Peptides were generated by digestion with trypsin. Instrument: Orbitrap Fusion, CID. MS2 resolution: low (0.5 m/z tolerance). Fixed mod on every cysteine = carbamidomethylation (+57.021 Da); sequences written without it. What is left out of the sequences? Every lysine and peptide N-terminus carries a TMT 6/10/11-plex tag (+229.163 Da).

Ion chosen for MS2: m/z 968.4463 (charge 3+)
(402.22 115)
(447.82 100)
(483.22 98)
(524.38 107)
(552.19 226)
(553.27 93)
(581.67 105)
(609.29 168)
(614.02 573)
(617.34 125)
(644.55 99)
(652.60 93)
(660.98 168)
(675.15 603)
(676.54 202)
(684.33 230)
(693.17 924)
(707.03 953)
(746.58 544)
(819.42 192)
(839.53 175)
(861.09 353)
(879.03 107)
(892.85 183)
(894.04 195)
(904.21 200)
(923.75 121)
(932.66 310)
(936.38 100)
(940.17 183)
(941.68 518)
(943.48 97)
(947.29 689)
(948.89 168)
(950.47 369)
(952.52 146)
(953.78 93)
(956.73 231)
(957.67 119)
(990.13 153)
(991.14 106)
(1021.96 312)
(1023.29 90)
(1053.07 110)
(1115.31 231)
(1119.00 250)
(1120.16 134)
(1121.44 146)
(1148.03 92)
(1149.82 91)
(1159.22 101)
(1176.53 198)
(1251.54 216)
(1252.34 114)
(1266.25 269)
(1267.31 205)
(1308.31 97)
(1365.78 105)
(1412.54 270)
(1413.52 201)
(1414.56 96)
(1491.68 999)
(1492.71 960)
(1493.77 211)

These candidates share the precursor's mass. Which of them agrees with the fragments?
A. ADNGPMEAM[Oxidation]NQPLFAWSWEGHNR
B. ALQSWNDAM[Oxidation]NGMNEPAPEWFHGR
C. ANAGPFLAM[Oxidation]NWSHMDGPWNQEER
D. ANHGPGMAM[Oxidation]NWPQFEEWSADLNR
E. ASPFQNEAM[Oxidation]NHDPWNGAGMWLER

The answer is ANHGPGMAM[Oxidation]NWPQFEEWSADLNR, option D.

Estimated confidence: 0.95
Lower-ranked matches: ANHGPGM[Oxidation]AMNWPQFEEWSADLNR (0.05)
Labelled peaks for the first candidate:
mz,ion
1491.68,y12
1492.71,y12 M+1
707.03,b11^2+
947.29,b8-H2O
675.15,y6
614.02,b10^2+
746.58,y12^2+
861.09,y7
1021.96,b16^2+
1412.54,b11
1266.25,y10
1115.31,b17^2+
552.19,b3
1251.54,b20^2+
1267.31,y10 M+1
1413.52,b11 M+1
1176.53,y20^2+
819.42,b13^2+
892.85,b14^2+
839.53,y13^2+
609.29,b4
990.13,y8
402.22,y3
991.14,y8 M+1
447.82,b7^2+
483.22,b8^2+
1308.31,b21^2+
553.27,b3 M+1
1148.03,y19^2+